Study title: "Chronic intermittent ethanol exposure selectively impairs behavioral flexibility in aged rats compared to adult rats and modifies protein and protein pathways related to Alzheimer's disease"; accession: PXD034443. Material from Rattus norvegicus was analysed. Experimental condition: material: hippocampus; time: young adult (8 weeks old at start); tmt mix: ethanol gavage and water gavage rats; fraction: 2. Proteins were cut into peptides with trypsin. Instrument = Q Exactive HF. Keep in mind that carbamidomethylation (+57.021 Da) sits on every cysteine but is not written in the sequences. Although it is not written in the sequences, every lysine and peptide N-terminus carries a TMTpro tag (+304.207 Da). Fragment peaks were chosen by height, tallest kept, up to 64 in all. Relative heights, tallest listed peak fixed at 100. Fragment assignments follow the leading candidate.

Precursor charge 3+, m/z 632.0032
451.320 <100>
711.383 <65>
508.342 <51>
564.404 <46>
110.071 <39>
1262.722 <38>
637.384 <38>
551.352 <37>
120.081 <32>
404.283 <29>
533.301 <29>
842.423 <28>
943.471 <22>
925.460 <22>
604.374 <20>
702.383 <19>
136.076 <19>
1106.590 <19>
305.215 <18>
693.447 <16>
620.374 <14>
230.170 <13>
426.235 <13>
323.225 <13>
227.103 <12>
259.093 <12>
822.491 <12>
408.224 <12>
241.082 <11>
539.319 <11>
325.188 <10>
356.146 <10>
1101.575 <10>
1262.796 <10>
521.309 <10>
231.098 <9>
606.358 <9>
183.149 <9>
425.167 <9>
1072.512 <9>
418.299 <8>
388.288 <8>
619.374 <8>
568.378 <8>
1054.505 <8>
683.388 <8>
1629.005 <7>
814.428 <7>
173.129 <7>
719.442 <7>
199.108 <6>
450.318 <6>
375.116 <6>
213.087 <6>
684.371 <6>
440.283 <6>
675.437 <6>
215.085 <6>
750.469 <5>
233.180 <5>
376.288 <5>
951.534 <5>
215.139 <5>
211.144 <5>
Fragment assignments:
| m/z | ion |
|---|---|
| 451.320 | y1 +K |
| 564.404 | y2 +L |
| 693.447 | y3 +E |
| 822.491 | y4 +E |
| 951.534 | y5 +E |
| 404.283 | b1 +V |
| 551.352 | b2 +F |
| 711.383 | b3 +C |
| 842.423 | b4 +M |
| 943.471 | b5 +T |
| 1072.512 | b6 +E |
| 675.437 | y3-18 |
| 925.460 | b5-18 |
| 1054.505 | b6-18 |
| 376.288 | a1 |
| 683.388 | a3 |
| 814.428 | a4 |
| 213.087 | int(TE-18) |
| 231.098 | int(TE) |
| 241.082 | int(EE-18) |
| 259.093 | int(EE) |
| 120.081 | immonium F |
| 305.215 | whole tag |
What it could be: {"VFCMTEEELK": "firm"}
Molecular formula: C71[13C]14H138N14[15N]4O25S2 | Monoisotopic mass: 1892.9873 Da | Share of listed intensity explained: 49% | Bond coverage: 9 of 9 | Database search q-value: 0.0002 | Protein: Actin-histidine N-methyltransferase (Setd3, G3V6U9) | Taxon: Rattus norvegicus | Order not fixed by the main ion series: none